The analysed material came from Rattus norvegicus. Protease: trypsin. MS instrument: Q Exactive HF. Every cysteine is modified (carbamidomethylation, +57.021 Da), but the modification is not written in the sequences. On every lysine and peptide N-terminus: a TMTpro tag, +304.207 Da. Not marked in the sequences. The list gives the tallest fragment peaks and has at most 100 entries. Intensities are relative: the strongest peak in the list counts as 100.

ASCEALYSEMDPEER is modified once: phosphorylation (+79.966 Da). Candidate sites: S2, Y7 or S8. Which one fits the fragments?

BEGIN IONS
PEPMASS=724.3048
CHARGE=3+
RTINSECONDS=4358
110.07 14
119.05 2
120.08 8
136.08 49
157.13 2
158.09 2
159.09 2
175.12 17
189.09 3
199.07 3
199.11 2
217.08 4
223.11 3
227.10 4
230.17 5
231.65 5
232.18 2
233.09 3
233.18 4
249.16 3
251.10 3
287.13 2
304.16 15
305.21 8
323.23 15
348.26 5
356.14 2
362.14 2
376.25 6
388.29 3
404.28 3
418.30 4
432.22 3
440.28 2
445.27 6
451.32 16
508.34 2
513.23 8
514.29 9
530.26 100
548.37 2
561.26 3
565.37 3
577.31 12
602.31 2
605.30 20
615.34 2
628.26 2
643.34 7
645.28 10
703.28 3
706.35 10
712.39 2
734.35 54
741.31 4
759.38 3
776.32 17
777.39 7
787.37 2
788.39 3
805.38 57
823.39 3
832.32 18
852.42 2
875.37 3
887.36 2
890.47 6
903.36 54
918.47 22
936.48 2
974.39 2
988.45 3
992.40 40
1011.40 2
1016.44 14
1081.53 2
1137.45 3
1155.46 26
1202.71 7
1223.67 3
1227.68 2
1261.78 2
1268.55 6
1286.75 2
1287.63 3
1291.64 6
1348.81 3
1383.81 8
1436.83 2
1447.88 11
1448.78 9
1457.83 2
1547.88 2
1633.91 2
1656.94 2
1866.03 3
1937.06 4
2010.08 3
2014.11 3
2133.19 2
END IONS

What is seen for b4 at 832.32, b5 at 903.36 and y9 at 1155.46 fits S2 and does not fit Y7. The fragment evidence, b5 at 903.36, y8 at 992.40 and y9 at 1155.46, agrees with S2 but not with S8. The location is S2: AS[Phospho]CEALYSEMDPEER.

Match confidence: 99%
Peak assignments:
m/z 136.08: Y immonium
m/z 158.09: y1-NH3
m/z 175.12: y1
m/z 189.09: int SE-CO
m/z 199.07: int SE-H2O
m/z 199.11: int PE-CO
m/z 217.08: int SE
m/z 223.11: int YS-CO
m/z 227.10: int PE
m/z 233.09: int YS-H2O
m/z 251.10: int YS
m/z 287.13: y2-NH3
m/z 304.16: y2
m/z 305.21: whole tag
m/z 348.26: a1
m/z 356.14: int PEE
m/z 376.25: b1
m/z 445.27: b2-H3PO4
m/z 513.23: y4-NH3
m/z 530.26: y4
m/z 605.30: b3-H3PO4
m/z 628.26: y5-NH3
m/z 645.28: y5
m/z 703.28: b3
m/z 734.35: b4-H3PO4
m/z 776.32: y6
m/z 805.38: b5-H3PO4
m/z 832.32: b4
m/z 875.37: a5
m/z 887.36: y7-H2O
m/z 903.36: b5
m/z 918.47: b6-H3PO4
m/z 974.39: y8-H2O
m/z 988.45: a6
m/z 992.40: y8
m/z 1016.44: b6
m/z 1081.53: b7-H3PO4
m/z 1137.45: y9-H2O
m/z 1155.46: y9
m/z 1268.55: y10